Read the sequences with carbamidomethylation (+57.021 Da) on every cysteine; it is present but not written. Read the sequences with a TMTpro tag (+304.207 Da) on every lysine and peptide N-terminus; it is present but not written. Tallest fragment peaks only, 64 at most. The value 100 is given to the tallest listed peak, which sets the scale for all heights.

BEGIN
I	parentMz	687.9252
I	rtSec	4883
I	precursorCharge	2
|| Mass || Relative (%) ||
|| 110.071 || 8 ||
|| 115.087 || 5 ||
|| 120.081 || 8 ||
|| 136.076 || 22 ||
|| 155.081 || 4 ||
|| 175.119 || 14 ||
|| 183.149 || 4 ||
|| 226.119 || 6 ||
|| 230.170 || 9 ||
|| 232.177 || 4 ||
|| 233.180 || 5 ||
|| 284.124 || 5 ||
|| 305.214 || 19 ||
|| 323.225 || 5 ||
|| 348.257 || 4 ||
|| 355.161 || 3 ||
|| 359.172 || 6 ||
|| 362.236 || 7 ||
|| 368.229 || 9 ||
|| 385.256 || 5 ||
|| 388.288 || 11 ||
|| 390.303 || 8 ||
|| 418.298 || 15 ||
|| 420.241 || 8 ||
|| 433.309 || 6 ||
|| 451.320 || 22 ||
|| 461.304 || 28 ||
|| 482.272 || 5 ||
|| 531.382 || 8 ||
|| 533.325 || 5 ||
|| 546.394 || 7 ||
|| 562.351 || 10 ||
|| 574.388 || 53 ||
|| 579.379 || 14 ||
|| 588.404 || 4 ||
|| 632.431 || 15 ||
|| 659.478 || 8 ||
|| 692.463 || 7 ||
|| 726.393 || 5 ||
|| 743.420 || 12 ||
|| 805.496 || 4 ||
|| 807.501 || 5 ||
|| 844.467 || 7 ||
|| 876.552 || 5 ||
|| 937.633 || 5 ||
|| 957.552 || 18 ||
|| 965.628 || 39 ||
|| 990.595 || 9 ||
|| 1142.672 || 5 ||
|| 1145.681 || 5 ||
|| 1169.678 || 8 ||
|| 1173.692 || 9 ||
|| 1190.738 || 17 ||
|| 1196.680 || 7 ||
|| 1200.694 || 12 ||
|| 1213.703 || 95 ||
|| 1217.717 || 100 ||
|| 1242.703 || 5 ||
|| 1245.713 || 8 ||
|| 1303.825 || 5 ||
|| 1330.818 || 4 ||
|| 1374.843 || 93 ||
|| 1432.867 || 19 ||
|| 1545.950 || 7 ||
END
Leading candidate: ILTPFNPIR
Certainty: strong
Mods: only the fixed ones
Error: +0.2 ppm
Bond coverage: 6 of 8
Precursor neutral mass: 1373.836 Da
Residues the ladder does not order: P4-F5, P7-I8
Identified fragments: 175.12 y_1, 385.26 y_3, 743.42 y_6, 844.47 y_7, 957.55 y_8, 418.30 b_1, 531.38 b_2, 632.43 b_3, 876.55 b_5, 990.60 b_6, 368.23 y_3-NH3, 482.27 y_4-NH3, 726.39 y_6-NH3, 390.30 a_1, 1374.84 precursor, 120.08 immonium F, 305.21 intact tag

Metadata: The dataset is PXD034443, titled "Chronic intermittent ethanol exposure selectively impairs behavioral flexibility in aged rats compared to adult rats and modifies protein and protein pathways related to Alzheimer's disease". The specimen is from Rattus norvegicus. Sample conditions: material: hippocampus; time: aged (70 weeks old at start); tmt mix: ethanol gavage and water gavage rats; fraction: 24. The enzyme used for digestion was trypsin. Spectra from Q Exactive HF.